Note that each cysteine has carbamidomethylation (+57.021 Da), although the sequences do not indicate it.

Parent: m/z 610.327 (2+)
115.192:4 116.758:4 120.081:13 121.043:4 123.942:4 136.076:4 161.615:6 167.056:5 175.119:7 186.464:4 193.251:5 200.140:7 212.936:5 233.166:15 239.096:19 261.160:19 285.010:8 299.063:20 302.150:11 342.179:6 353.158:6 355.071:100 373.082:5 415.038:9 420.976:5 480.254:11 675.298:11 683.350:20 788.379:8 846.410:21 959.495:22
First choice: LFLYHEIER
ID confidence: 98%
Modified residues: none
Elemental formula: C58H86N14O15
Calculated mass: 1218.6397 Da
Share of listed intensity explained: 36%
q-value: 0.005
Observed mass: 1218.639 Da
Order taken from the database: L1-F2, H5-E8
Annotation:
- y1 +R, 175.119
- y5, 683.350
- y5^2, 342.179
- y6 +Y, 846.410
- y7 +L, 959.495
- y7^2, 480.254
- b2 +LF, 261.160
- a2, 233.166
- imm. F, 120.081
- imm. Y, 136.076

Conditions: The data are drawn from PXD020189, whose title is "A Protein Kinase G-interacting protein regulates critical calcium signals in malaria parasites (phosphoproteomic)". Sample source (organism): Plasmodium berghei ANKA. The peptides come from proteins digested with trypsin. Measurements were performed with Orbitrap Fusion Lumos as the instrument.